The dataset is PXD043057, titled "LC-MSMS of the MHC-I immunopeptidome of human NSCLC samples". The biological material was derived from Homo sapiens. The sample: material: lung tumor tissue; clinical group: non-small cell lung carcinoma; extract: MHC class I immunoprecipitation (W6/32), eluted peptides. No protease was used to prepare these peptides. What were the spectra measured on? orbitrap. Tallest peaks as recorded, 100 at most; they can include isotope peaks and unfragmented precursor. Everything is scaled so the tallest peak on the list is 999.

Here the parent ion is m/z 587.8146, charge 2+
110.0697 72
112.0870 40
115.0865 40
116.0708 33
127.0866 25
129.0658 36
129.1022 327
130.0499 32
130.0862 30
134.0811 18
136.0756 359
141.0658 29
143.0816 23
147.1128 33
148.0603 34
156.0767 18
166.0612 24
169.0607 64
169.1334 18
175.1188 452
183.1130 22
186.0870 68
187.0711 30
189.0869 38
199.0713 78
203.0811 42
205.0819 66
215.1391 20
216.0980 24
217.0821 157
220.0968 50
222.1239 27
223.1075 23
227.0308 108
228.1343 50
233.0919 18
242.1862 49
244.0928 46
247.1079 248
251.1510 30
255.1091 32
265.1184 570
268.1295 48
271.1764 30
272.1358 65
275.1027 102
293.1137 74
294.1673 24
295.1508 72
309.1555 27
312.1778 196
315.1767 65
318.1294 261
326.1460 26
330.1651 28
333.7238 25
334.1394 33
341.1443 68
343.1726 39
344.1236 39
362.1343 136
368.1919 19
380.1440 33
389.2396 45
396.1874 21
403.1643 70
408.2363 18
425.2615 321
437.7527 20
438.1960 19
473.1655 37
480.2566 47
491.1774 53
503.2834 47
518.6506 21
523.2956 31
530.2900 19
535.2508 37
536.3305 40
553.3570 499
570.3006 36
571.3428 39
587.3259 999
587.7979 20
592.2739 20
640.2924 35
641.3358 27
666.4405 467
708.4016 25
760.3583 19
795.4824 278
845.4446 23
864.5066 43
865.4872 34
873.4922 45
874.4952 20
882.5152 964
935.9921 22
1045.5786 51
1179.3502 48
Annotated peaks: 175.1188 y1 +R | 312.1778 y2 +H | 425.2615 y3 +I | 553.3570 y4 +K | 666.4405 y5 +I | 333.7238 y5(2+) | 795.4824 y6 +E | 882.5152 y7 +S | 1045.5786 y8 +Y | 523.2956 y8(2+) | 293.1137 b2 +EY | 380.1440 b3 +S | 294.1673 y2-H2O | 295.1508 y2-NH3 | 408.2363 y3-NH3 | 536.3305 y4-NH3 | 389.2396 y6-H2O(2+) | 864.5066 y7-H2O | 865.4872 y7-NH3 | 275.1027 b2-H2O | 362.1343 b3-H2O | 491.1774 b4-H2O | 845.4446 b7-H2O | 265.1184 a2 | 189.0869 int. SE-CO | 199.0713 int. SE-H2O | 217.0821 int. SE | 242.1862 int. IK | 251.1510 int. IH | 330.1651 int. SEI | 110.0697 imm(H) | 112.0870 imm(R-NH3) | 136.0756 imm(Y)
Candidates: {"EYSEIKIHR": "confident, 99%"}
Mods: none | Formula: C52H83N15O16 | Precursor error: +0.4 ppm | Bonds covered: 8 of 8 | Neutral mass: 1173.615 Da | Order not fixed by the main ion series: none